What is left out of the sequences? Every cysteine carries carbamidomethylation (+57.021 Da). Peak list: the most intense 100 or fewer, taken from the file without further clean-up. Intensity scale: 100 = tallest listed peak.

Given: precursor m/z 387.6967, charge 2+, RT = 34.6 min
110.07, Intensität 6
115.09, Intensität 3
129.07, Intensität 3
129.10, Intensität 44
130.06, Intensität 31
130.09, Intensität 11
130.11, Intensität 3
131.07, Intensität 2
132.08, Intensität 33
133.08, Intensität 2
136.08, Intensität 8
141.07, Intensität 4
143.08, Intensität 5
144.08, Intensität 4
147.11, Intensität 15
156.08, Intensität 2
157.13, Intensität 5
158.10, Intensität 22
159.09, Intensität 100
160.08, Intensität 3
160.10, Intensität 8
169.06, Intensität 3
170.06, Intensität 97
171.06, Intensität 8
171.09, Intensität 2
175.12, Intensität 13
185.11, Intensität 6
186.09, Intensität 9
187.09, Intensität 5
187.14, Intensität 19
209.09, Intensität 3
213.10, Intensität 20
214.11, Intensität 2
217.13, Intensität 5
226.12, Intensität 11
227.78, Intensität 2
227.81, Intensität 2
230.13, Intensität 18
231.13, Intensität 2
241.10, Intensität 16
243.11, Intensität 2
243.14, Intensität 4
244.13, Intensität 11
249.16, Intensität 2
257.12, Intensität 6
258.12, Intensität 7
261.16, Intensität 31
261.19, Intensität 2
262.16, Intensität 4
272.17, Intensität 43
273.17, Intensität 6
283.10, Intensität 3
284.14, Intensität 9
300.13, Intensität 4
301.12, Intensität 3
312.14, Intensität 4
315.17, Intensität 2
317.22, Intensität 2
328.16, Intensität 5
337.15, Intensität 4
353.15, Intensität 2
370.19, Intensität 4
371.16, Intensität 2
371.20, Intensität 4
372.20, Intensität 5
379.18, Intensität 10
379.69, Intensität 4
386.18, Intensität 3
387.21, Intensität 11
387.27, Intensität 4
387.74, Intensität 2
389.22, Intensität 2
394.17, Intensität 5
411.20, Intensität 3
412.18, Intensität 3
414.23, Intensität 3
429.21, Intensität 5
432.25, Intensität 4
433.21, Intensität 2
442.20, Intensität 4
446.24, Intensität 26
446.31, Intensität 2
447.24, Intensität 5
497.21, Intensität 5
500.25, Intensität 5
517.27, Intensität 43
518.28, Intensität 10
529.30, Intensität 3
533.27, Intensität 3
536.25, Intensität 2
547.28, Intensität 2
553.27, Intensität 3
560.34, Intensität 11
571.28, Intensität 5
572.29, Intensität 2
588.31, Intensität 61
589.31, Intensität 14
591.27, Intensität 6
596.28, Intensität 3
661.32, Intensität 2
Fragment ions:
- 147.11: y1 +K
- 261.16: y2 +N
- 446.24: y4 +GQ
- 517.27: y5 +A
- 588.31: y6 +A
- 258.12: b2 +WA
- 129.10: y1-H2O
- 130.09: y1-NH3
- 243.14: y2-H2O
- 244.13: y2-NH3
- 371.20: y3-H2O
- 429.21: y4-NH3
- 500.25: y5-NH3
- 571.28: y6-NH3
- 497.21: b5-NH3
- 230.13: a2
- 379.18: precursor-NH3++
- 257.12: internal AGQ
- 300.13: internal GQN
- 328.16: internal AAGQ
- 159.09: imm(W)
- 130.11: y1-H2O isotope
- 160.10: imm(W) isotope
- 231.13: a2 isotope
- 262.16: y2 isotope
- 379.69: precursor-NH3++ isotope
- 518.28: y5 isotope
- 589.31: y6 isotope
Assignment: WAAGQNK
P(correct): 99%
Mods: none; Calculated mass: 773.3820 Da; Explained intensity: 46%; Backbone bonds with an ion: 5 of 6; Neutral mass: 773.379 Da

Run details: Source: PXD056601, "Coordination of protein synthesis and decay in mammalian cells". The analysed material came from Mus musculus. Proteolytic enzyme: trypsin. For these measurements the instrument was Orbitrap Exploris 480 and fragmentation was done by HCD.